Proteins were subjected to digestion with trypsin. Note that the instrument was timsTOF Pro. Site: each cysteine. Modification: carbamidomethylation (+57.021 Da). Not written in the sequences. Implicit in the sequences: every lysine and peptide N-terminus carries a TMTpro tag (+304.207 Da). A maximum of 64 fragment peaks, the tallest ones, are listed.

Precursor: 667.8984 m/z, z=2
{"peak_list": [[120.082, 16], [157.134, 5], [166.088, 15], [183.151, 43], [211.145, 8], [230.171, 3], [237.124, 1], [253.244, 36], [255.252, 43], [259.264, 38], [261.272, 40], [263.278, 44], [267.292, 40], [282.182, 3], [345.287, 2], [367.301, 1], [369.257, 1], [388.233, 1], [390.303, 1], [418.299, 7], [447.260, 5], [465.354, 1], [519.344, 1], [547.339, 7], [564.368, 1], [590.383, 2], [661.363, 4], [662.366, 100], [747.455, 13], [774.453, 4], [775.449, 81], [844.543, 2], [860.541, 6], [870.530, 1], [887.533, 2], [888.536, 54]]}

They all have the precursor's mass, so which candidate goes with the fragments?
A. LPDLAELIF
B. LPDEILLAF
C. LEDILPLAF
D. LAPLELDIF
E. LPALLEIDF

Answer: C
Matched b and y fragment ions: 2 for A, 3 for B, 8 for C, 2 for D and 2 for E.

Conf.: 99%
Annotation: 166.09: y1; 237.12: y2; 447.26: y4; 418.30: b1; 547.34: b2; 662.37: b3; 775.45: b4; 888.54: b5; 870.53: b5-18; 390.30: a1; 519.34: a2; 747.46: a4; 860.54: a5; 183.15: int LP-28; 211.15: int LP; 282.18: int PLA; 120.08: immonium F